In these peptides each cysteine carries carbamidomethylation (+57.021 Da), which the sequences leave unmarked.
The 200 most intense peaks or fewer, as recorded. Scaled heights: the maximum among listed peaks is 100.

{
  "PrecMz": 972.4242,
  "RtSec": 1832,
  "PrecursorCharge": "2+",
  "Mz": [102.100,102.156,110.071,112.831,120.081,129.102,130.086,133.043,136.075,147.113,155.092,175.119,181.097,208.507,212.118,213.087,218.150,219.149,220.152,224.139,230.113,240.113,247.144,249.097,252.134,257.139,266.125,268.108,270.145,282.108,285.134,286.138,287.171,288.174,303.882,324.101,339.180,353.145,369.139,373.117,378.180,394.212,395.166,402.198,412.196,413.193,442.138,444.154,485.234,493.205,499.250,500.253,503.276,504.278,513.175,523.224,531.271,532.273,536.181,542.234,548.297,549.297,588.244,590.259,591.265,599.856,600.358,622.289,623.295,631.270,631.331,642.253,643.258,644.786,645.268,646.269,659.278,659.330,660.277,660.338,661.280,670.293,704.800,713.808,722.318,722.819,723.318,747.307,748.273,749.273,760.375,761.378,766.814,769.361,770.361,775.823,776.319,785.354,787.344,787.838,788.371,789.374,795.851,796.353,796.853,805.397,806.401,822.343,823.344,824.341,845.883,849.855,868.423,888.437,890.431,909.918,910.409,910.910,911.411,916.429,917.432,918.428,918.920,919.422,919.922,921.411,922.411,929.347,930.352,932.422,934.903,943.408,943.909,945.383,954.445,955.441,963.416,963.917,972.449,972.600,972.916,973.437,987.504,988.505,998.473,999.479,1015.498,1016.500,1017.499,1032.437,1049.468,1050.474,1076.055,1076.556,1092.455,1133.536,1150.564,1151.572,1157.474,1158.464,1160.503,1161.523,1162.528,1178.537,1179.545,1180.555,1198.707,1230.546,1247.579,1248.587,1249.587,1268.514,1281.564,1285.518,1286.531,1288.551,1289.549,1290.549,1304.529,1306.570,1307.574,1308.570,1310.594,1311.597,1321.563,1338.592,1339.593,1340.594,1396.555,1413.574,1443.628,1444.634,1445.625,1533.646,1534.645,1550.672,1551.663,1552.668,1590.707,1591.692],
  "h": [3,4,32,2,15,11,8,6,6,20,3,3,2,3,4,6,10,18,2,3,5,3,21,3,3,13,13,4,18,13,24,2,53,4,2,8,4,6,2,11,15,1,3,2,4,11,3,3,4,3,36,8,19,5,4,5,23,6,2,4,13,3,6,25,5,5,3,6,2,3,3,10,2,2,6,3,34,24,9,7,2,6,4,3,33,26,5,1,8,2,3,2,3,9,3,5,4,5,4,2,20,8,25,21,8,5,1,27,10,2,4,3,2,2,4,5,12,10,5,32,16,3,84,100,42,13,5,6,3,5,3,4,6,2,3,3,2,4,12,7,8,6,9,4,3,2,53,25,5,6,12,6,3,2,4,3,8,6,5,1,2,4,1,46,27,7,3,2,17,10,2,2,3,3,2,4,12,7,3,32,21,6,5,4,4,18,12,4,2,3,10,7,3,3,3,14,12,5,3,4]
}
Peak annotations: 147.11 y1 | 218.15 y2 | 378.18 y3 | 493.21 y4 | 929.35 y7 | 1285.52 y10 | 1413.57 y11 | 775.82 y12(2+) | 247.14 b2 | 394.21 b3 | 531.27 b4 | 659.33 b5 | 788.37 b6 | 916.43 b7 | 1015.50 b8 | 1338.59 b10 | 129.10 y1-H2O | 130.09 y1-NH3 | 588.24 y5-H2O | 748.27 y6-H2O | 1396.56 y11-NH3 | 766.81 y12-H2O(2+) | 998.47 b8-NH3 | 499.25 b8-H2O(2+) | 1321.56 b10-NH3 | 219.15 a2 | 503.28 a4 | 631.33 a5 | 760.38 a6 | 888.44 a7 | 987.50 a8 | 1310.59 a10 | 963.42 precursor-H2O(2+) | 963.92 precursor-NH3(2+) | 395.17 int HQE | 413.19 int FHQ | 485.23 int QEQV | 523.22 int HQEQ | 542.23 int FHQE | 110.07 imm H | 120.08 imm F | 133.04 imm C(cam) | 136.08 imm Y | 220.15 a2+i | 504.28 a4+i | 532.27 b4+i | 660.34 b5+i | 749.27 y6-H2O+i | 761.38 a6+i | 776.32 y12(2+)+i | 789.37 b6+i | 917.43 b7+i | 918.43 b7+2i | 930.35 y7+i | 988.51 a8+i | 999.48 b8-NH3+i | 1016.50 b8+i | 1017.50 b8+2i | 1286.53 y10+i | 1311.60 a10+i | 1339.59 b10+i | 1340.59 b10+2i
Leading candidate: FVFHQEQVYCP(+15.99)DCAK (likely, 75%)

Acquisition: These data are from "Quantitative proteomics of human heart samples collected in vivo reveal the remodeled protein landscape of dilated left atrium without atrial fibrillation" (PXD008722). This sample is of Homo sapiens origin. Recorded for this sample: material: right atrium biopsy; clinical group: mitral valve regurgitation; fraction: 8. Proteins were digested with trypsin. Setup: Q Exactive, HCD.